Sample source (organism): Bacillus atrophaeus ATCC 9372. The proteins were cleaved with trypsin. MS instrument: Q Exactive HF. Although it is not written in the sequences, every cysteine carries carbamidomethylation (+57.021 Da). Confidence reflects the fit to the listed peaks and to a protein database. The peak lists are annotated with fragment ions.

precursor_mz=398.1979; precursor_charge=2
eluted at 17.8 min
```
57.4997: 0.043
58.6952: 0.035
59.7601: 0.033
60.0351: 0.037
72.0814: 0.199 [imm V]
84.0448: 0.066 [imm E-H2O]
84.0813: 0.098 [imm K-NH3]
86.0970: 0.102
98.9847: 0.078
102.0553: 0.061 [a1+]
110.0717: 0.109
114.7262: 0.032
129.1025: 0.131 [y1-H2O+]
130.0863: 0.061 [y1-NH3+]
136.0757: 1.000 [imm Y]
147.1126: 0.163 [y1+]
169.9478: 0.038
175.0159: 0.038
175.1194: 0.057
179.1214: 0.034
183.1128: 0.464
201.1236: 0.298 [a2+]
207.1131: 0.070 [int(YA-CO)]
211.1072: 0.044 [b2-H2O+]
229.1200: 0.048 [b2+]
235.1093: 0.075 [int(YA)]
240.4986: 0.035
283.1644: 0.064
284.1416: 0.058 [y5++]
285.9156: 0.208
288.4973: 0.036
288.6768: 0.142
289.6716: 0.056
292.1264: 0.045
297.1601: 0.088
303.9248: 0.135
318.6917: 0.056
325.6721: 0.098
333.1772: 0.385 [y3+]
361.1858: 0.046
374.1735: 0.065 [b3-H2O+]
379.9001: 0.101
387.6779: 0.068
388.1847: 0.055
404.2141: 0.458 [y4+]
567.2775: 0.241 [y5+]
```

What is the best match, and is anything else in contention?
1. EVYAGEK (98%)

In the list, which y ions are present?
y1, y3, y4 and y5.

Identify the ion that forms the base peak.
Ion imm Y is the peak at m/z 136.0757: the immonium ion of tyrosine.

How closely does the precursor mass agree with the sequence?
Calculation gives m/z 398.1978, hence an error of +0.3 ppm.

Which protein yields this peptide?
Isocitrate dehydrogenase [NADP] (BATR1942_12350, A0ABM5M049), residues 60 to 66.